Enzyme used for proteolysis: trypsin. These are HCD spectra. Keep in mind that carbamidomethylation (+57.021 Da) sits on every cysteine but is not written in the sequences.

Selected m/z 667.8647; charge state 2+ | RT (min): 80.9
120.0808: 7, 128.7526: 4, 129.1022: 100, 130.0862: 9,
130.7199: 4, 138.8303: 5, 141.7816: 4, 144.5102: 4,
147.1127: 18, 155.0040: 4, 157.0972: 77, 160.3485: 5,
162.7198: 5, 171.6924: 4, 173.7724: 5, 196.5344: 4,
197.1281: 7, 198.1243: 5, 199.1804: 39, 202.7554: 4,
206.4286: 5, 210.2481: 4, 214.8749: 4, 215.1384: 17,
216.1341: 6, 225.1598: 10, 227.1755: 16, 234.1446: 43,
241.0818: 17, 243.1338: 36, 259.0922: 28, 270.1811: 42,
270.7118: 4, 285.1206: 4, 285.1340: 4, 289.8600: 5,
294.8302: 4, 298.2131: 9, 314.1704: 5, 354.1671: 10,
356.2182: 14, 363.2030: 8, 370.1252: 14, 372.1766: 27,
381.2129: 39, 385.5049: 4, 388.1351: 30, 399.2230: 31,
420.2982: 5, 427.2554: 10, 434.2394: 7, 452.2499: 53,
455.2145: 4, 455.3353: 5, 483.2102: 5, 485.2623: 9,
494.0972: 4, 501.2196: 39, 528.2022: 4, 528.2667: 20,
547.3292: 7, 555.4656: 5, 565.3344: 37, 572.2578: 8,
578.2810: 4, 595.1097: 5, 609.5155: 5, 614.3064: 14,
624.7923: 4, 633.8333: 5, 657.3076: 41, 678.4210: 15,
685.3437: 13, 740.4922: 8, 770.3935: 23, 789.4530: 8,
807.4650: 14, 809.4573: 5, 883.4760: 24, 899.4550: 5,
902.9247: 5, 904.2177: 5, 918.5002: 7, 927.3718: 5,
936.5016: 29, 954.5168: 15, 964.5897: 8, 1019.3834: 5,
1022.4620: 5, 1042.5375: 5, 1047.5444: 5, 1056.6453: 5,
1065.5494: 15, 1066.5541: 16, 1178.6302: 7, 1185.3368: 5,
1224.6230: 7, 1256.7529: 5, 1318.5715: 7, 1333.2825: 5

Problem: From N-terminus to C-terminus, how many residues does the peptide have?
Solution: Residues: 11.

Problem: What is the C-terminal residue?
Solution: Residue: lysine (K).

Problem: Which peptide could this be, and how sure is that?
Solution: (carb)-LLEEEIIAFSK
Probability correct: 99%

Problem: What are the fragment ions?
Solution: a1 (129.10) | b1 (157.10) | y4 (452.25) | y2 (234.14) | b2 (270.18) | b5 (657.31) | y3 (381.21) | internal-II-CO (199.18) | internal-LEEE (501.22) | y5 (565.33) | internal-LE (243.13) | b3 (399.22) | internal-EEE (388.14) | y8 (936.50) | internal-EE (259.09) | internal-LEE (372.18) | b7 (883.48) | b6 (770.39) | b4 (528.27) | y1 (147.11) | internal-EE-H2O (241.08) | internal-LE-CO (215.14) | internal-II (227.18) | y9 isotope (1066.55) | y6 (678.42) | b8 (954.52) | y9 (1065.55) | y7 (807.47) | internal-EII (356.22) | internal-EEE-H2O (370.13) | internal-EIIA (427.26) | internal-LEE-H2O (354.17) | internal-EEII (485.26) | internal-IIA (298.21) | y1-NH3 (130.09) | y7-H2O (789.45) | y3-H2O (363.20) | Imm-F (120.08) | y5-H2O (547.33) | y10 (1178.63) | y4-H2O (434.24) | y8-H2O (918.50) | y2-H2O (216.13) | y9-H2O (1047.54)

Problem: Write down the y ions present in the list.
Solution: y1, y2, y3, y4, y5, y6, y7, y8, y9 and y10.

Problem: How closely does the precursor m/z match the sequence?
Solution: theoretical_mz=667.8637; error=+1.4 ppm.